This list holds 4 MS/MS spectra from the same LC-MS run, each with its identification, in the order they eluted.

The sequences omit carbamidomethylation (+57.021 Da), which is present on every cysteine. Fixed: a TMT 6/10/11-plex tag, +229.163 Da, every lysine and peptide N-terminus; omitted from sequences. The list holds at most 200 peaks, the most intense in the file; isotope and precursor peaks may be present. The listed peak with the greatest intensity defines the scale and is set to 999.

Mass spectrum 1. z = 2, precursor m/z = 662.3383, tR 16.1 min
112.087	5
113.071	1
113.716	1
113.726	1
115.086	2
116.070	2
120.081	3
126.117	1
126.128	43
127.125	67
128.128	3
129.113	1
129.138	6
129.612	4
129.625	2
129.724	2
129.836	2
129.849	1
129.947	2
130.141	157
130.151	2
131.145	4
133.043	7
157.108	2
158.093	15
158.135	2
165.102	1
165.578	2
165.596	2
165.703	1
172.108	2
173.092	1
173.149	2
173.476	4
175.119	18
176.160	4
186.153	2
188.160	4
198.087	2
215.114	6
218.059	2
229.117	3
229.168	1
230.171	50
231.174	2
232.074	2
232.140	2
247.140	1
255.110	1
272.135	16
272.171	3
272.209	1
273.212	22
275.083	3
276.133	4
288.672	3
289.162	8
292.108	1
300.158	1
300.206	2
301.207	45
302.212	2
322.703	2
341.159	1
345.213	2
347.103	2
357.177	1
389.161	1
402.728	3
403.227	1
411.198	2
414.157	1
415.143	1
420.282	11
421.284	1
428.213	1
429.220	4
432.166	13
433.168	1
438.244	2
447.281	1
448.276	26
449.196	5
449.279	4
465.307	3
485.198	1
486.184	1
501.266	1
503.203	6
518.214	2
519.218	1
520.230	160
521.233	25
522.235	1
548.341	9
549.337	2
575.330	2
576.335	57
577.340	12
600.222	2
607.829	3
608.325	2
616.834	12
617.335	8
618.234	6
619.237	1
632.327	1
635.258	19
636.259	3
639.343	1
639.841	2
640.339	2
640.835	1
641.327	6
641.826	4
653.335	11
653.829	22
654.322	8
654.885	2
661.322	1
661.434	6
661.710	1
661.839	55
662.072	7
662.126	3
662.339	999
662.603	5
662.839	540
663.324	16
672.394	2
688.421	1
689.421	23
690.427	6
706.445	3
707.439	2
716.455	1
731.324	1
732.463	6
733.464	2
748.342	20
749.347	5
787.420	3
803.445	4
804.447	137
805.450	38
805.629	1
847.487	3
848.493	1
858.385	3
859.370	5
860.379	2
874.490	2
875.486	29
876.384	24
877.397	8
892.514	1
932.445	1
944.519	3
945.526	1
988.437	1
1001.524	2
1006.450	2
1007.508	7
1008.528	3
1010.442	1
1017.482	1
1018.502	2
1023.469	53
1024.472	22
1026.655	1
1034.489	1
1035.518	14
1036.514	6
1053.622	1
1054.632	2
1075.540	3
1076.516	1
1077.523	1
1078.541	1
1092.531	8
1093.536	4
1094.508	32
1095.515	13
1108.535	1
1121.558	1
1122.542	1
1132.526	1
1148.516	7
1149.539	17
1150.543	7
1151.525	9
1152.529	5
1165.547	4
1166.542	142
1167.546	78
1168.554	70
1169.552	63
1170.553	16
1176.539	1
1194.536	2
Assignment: AFQIDACGGR [99%]
Fragment annotation: 112.087: Imm-R-17, 120.081: Imm-F, 126.117: reporter, 126.128: reporter, 127.125: reporter, 128.128: reporter, 129.113: Imm-R, 129.138: reporter, 130.141: reporter, 131.145: reporter, 133.043: Imm-C(cam), 157.108: y_1-18, 158.093: y_1-17, 175.119: y_1, 215.114: y_2-17, 218.059: internal CG, 229.117: internal ID, 230.171: whole tag, 231.174: whole tag isotope, 232.074: internal AC, 232.140: y_2, 272.135: y_3-17, 273.212: a_1, 275.083: internal CGG, 276.133: internal FQ, 289.162: y_3, 300.158: internal IDA, 301.207: b_1, 302.212: b_1 isotope, 347.103: internal DAC, 357.177: internal QID, 420.282: a_2, 421.284: a_2 isotope, 428.213: internal QIDA, 432.166: y_4-17, 433.168: y_4-17 isotope, 448.276: b_2, 449.196: y_4, 449.279: b_2 isotope, 503.203: y_5-17, 520.230: y_5, 521.233: y_5 isotope, 522.235: y_5 2nd isotope, 548.341: a_3, 576.335: b_3, 577.340: b_3 isotope, 618.234: y_6-17, 619.237: y_6-17 isotope, 635.258: y_6, 636.259: y_6 isotope, 653.335: p-18^2, 653.829: p-17^2, 662.339: p^2, 662.839: p^2 isotope, 672.394: b_4-17, 689.421: b_4, 690.427: b_4 isotope, 731.324: y_7-17, 748.342: y_7, 749.347: y_7 isotope, 787.420: b_5-17, 804.447: b_5, 805.450: b_5 isotope, 847.487: a_6, 848.493: a_6 isotope, 858.385: y_8-18, 859.370: y_8-17, 860.379: y_8-17 isotope, 875.486: b_6, 1006.450: y_9-17, 1023.469: y_9, 1024.472: y_9 isotope, 1035.518: b_7, 1036.514: b_7 isotope, 1092.531: b_8, 1093.536: b_8 isotope, 1132.526: b_9-17

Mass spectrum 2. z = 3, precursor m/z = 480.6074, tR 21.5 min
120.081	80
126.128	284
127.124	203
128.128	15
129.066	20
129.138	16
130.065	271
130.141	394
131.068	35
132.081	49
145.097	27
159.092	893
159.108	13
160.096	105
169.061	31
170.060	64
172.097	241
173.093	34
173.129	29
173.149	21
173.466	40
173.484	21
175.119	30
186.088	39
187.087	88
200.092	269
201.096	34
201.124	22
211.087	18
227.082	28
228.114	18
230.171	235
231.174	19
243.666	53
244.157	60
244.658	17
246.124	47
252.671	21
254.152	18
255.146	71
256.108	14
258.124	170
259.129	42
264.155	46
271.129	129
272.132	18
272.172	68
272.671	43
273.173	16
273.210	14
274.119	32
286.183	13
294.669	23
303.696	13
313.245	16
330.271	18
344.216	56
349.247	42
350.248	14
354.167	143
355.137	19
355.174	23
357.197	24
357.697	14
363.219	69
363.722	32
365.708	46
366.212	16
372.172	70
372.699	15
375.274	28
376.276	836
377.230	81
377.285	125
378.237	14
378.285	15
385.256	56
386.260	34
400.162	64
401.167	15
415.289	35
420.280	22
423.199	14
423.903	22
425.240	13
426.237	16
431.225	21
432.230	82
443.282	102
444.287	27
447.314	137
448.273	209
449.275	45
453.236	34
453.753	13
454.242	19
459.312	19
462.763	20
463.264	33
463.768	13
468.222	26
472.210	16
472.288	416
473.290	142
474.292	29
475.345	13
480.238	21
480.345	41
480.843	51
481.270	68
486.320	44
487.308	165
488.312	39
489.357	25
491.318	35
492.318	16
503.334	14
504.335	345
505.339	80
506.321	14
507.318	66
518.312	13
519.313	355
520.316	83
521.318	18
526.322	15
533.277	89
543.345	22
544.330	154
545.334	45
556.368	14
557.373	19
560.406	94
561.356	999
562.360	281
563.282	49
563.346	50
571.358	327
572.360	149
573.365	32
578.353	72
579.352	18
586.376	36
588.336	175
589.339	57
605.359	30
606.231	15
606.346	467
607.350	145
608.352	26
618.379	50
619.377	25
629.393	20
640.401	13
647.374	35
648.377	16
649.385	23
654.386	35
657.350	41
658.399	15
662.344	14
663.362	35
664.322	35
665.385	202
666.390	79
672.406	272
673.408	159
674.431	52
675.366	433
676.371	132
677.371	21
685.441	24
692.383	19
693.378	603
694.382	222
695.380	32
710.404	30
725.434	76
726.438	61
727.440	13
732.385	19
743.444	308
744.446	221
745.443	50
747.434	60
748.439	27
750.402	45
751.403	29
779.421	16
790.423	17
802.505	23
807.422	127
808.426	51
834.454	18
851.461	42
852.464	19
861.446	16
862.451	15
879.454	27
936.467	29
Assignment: FAASSWGQK [99%]
Fragment annotation: 120.081: Imm-F, 126.128: reporter, 127.124: reporter, 128.128: reporter, 129.138: reporter, 130.141: reporter, 159.092: Imm-W, 160.096: Imm-W isotope, 186.088: internal GQ, 230.171: whole tag, 231.174: whole tag isotope, 244.157: y_2-17^2, 244.658: y_2-17^2 isotope, 246.124: internal SW-28, 252.671: y_2^2, 256.108: internal SW-18, 274.119: internal SW, 349.247: a_1, 350.248: a_1 isotope, 365.708: y_4-17^2, 366.212: y_4-17^2 isotope, 376.276: y_1, 420.280: a_2, 448.273: b_2, 449.275: b_2 isotope, 486.320: y_2-18, 487.308: y_2-17, 488.312: y_2-17 isotope, 491.318: a_3, 492.318: a_3 isotope, 504.335: y_2, 505.339: y_2 isotope, 519.313: b_3, 520.316: b_3 isotope, 521.318: b_3 2nd isotope, 543.345: y_3-18, 544.330: y_3-17, 545.334: y_3-17 isotope, 561.356: y_3, 562.360: y_3 isotope, 578.353: a_4, 579.352: a_4 isotope, 588.336: b_4-18, 589.339: b_4-18 isotope, 606.346: b_4, 607.350: b_4 isotope, 608.352: b_4 2nd isotope, 665.385: a_5, 666.390: a_5 isotope, 675.366: b_5-18, 676.371: b_5-18 isotope, 677.371: b_5-18 2nd isotope, 693.378: b_5, 694.382: b_5 isotope, 695.380: b_5 2nd isotope, 747.434: y_4, 748.439: y_4 isotope, 851.461: a_6, 852.464: a_6 isotope, 861.446: b_6-18, 862.451: b_6-18 isotope, 879.454: b_6, 936.467: b_7

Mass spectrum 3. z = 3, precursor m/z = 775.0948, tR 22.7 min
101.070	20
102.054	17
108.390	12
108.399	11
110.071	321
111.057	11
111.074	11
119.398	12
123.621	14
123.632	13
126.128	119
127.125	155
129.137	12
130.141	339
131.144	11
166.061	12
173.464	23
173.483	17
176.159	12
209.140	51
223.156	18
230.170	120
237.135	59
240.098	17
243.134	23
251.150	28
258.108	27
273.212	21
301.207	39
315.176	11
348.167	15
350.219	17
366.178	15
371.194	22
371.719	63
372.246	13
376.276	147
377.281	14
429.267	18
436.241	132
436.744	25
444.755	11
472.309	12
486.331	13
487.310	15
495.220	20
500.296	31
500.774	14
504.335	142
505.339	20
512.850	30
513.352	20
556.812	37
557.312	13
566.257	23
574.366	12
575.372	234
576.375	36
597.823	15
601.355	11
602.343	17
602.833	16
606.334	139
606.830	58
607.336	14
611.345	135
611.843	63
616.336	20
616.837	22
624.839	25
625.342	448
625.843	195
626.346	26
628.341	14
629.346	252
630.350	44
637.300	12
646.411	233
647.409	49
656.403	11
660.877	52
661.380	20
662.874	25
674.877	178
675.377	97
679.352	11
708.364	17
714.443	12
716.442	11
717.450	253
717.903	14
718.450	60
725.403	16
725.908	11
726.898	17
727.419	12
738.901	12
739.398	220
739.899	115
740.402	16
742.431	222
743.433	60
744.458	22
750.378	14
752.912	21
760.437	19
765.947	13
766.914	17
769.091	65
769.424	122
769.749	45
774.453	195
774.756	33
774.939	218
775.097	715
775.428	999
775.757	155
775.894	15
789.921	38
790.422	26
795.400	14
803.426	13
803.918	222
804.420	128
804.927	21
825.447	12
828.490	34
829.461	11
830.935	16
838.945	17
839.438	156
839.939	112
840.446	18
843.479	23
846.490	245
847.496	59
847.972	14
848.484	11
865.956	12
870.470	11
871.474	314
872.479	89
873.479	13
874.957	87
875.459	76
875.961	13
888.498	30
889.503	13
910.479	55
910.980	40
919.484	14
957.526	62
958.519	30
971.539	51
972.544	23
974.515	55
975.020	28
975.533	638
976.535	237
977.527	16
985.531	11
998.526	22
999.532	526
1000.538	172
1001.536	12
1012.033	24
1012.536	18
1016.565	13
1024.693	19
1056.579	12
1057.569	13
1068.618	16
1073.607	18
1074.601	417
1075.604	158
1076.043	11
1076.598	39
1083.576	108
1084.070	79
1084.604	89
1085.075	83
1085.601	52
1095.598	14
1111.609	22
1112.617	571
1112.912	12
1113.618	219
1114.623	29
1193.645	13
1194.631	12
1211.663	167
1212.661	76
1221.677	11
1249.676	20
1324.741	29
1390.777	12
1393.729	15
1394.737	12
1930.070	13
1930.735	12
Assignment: AAGAELEQLHVEEAAAQK [99%]
Fragment annotation: 101.070: Imm-Q, 102.054: Imm-E, 110.071: Imm-H, 111.074: Imm-H isotope, 126.128: reporter, 127.125: reporter, 129.137: reporter, 130.141: reporter, 131.144: reporter, 209.140: internal HV-28, 223.156: internal LH-28, 230.170: whole tag, 237.135: internal HV, 240.098: internal EQ-18, 243.134: internal EL, 251.150: internal LH, 258.108: internal EQ, 273.212: a_1, 301.207: b_1, 348.167: internal HVE-18, 350.219: internal LHV, 366.178: internal HVE, 371.194: internal LEQ, 372.246: b_2, 376.276: y_1, 377.281: y_1 isotope, 429.267: b_3, 487.310: y_2-17, 495.220: internal HVEE, 504.335: y_2, 505.339: y_2 isotope, 575.372: y_3, 576.375: y_3 isotope, 597.823: y_9-17^2, 601.355: a_5, 606.334: y_9^2, 606.830: y_9^2 isotope, 607.336: y_9^2 2nd isotope, 616.336: b_10-18^2, 616.837: b_10-18^2 isotope, 625.342: b_10^2, 625.843: b_10^2 isotope, 626.346: b_10^2 2nd isotope, 629.346: b_5, 630.350: b_5 isotope, 646.411: y_4, 647.409: y_4 isotope, 662.874: y_10^2, 674.877: b_11^2, 675.377: b_11^2 isotope, 717.450: y_5, 717.903: y_11-18^2, 718.450: y_5 isotope, 726.898: y_11^2, 739.398: b_12^2, 739.899: b_12^2 isotope, 740.402: b_12^2 2nd isotope, 742.431: b_6, 743.433: b_6 isotope, 769.091: p-18^3, 769.424: p-17^3, 775.097: p^3, 775.428: p^3 isotope, 775.757: p^3 2nd isotope, 795.400: b_13-17^2, 803.918: b_13^2, 804.420: b_13^2 isotope, 804.927: b_13^2 2nd isotope, 829.461: y_6-17, 839.438: b_14^2, 839.939: b_14^2 isotope, 840.446: b_14^2 2nd isotope, 843.479: a_7, 846.490: y_6, 847.496: y_6 isotope, 847.972: y_13^2, 865.956: b_15-18^2, 871.474: b_7, 872.479: b_7 isotope, 873.479: b_7 2nd isotope, 874.957: b_15^2, 875.459: b_15^2 isotope, 875.961: b_15^2 2nd isotope, 910.479: b_16^2, 910.980: b_16^2 isotope, 957.526: y_7-18, 971.539: a_8, 972.544: a_8 isotope, 975.533: y_7, 976.535: y_7 isotope, 999.532: b_8, 1000.538: b_8 isotope, 1001.536: b_8 2nd isotope, 1012.033: y_17^2, 1012.536: y_17^2 isotope, 1057.569: y_8-17, 1074.601: y_8, 1075.604: y_8 isotope, 1076.598: y_8 2nd isotope, 1095.598: b_9-17, 1112.617: b_9, 1113.618: b_9 isotope, 1114.623: b_9 2nd isotope, 1193.645: y_9-18, 1194.631: y_9-17, 1211.663: y_9, 1212.661: y_9 isotope, 1221.677: a_10, 1249.676: b_10, 1324.741: y_10

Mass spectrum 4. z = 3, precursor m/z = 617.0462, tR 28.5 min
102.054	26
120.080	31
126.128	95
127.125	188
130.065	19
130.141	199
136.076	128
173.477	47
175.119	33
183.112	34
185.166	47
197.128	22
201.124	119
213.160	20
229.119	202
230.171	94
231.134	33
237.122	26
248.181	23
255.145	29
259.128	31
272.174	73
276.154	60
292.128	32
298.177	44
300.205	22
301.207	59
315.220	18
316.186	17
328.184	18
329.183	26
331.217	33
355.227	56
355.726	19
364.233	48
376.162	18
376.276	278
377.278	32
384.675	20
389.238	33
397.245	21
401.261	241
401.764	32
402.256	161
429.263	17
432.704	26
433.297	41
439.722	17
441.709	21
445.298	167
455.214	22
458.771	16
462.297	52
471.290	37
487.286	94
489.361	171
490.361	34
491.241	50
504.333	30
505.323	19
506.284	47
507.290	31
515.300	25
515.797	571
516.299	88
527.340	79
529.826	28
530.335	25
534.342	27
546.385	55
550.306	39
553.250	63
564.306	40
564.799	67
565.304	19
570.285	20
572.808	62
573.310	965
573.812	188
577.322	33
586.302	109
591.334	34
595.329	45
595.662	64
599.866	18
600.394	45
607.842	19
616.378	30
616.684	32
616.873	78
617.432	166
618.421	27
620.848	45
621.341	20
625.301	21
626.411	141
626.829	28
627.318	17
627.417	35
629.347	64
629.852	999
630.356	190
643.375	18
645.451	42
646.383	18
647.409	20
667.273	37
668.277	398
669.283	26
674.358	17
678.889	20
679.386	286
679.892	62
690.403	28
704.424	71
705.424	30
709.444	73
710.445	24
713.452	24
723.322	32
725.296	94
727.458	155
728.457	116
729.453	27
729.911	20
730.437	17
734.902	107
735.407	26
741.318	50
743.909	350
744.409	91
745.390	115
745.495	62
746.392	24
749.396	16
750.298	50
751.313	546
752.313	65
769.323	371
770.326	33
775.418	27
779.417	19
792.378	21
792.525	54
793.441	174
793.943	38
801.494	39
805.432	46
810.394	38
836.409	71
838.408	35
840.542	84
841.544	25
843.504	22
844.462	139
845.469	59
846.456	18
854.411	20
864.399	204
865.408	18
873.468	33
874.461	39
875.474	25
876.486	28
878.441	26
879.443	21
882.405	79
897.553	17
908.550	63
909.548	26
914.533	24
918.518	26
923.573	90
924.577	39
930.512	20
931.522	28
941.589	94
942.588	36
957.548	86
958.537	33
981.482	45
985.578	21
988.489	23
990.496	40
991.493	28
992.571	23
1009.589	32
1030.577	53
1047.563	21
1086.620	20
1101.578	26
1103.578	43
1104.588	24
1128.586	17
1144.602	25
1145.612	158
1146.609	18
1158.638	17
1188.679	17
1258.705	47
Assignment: TPVVTLTYQQLK [90%]
Fragment annotation: 126.128: reporter, 127.125: reporter, 130.141: reporter, 136.076: Imm-Y, 230.171: whole tag, 331.217: b_1, 376.276: y_1, 377.278: y_1 isotope, 489.361: y_2, 490.361: y_2 isotope, 527.340: b_3, 600.394: y_3-17, 626.411: b_4, 627.417: b_4 isotope, 709.444: b_5-18, 710.445: b_5-18 isotope, 727.458: b_5, 728.457: b_5 isotope, 840.542: b_6, 841.544: b_6 isotope, 908.550: y_5, 909.548: y_5 isotope, 923.573: b_7-18, 924.577: b_7-18 isotope, 941.589: b_7, 942.588: b_7 isotope, 992.571: y_6-17, 1009.589: y_6

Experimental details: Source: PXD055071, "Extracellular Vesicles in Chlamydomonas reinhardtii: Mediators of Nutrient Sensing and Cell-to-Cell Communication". Sample organism: Chlamydomonas reinhardtii. Sample conditions: material: extracellular vesicles from culture medium. Digest: trypsin. Precursors were fragmented using HCD; instrument: Orbitrap Fusion.